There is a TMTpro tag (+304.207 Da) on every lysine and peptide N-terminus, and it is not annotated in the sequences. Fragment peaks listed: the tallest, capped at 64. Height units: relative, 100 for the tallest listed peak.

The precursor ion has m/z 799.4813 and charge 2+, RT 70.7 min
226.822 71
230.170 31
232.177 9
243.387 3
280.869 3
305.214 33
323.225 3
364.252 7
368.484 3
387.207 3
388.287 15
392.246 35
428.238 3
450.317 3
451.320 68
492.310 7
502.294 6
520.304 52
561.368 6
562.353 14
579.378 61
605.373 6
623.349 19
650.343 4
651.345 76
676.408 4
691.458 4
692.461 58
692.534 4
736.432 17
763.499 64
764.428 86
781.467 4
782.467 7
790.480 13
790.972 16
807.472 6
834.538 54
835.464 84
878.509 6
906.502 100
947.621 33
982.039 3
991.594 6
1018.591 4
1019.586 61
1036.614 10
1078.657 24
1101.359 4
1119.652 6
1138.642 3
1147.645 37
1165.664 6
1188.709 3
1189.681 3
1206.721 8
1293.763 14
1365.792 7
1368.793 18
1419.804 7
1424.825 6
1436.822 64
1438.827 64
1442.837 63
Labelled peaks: 451.320 (y1); 579.378 (y2); 692.461 (y3); 763.499 (y4); 834.538 (y5); 947.621 (y6); 1078.657 (y7); 1206.721 (y8); 392.246 (b1); 520.304 (b2); 651.345 (b3); 764.428 (b4); 835.464 (b5); 906.502 (b6); 1019.586 (b7); 1147.645 (b8); 561.368 (y2-H2O); 562.353 (y2-NH3); 1189.681 (y8-NH3); 502.294 (b2-H2O); 364.252 (a1); 492.310 (a2); 623.349 (a3); 736.432 (a4); 807.472 (a5); 878.509 (a6); 991.594 (a7); 1119.652 (a8); 790.480 (precursor-H2O 2+); 790.972 (precursor-NH3 2+); 387.207 (int. MLAA); 305.214 (whole tag)
Candidate peptides:
1. SQMLAALQK (very strong, 99%)
Mods: only the fixed ones
Molecular formula: C58[13C]14H126N14[15N]4O19S
Precursor mass error: -2.4 ppm
Bond coverage: 8 of 8
Protein's organism: Bdellovibrio bacteriovorus
Measured neutral mass: 1596.948 Da

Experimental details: Sample species: Bdellovibrio bacteriovorus HD100. Experimental condition: strain: HD100 and K-12 MG1655; material: cell pellet; genotype: wild type; medium: Ca/HEPES buffer. The protein sample was treated with trypsin for digestion. MS used: Orbitrap Fusion Lumos.